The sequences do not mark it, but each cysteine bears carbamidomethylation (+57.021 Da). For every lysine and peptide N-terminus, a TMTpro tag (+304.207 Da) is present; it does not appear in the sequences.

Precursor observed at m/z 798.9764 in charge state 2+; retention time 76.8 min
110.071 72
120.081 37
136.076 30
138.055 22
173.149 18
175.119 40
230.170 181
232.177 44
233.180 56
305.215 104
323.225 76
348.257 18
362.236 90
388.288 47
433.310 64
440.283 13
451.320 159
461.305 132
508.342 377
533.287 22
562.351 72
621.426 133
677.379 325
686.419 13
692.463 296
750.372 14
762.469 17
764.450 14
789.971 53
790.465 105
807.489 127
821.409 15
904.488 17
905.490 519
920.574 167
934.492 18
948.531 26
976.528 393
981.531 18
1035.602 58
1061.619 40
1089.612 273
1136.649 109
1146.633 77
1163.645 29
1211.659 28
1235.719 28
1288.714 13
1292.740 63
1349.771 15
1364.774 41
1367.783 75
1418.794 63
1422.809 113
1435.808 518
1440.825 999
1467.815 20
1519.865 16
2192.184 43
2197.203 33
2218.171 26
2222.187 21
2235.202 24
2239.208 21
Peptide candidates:
  GVTDLDAIGK	0.99
Modified residues: only the fixed ones; Bond coverage: 9 of 9; Order not shown by the fragments: none
Peak identities: {"451.320": "y1", "508.342": "y2", "621.426": "y3", "692.463": "y4", "807.489": "y5", "920.574": "y6", "1035.602": "y7", "1136.649": "y8", "1235.719": "y9", "362.236": "b1", "461.305": "b2", "562.351": "b3", "677.379": "b4", "790.465": "b5", "905.490": "b6", "976.528": "b7", "1089.612": "b8", "1146.633": "b9", "433.310": "a2", "762.469": "a5", "948.531": "a7", "1061.619": "a8", "789.971": "precursor-18^2", "305.215": "intact tag"}

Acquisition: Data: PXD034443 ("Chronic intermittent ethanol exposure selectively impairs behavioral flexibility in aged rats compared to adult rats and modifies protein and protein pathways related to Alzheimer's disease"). Sample source (organism): Rattus norvegicus. The sample: material: hippocampus; time: young adult (8 weeks old at start); tmt mix: ethanol gavage and water gavage rats; fraction: 1. Proteolysis: trypsin. The peptides were measured on Q Exactive HF.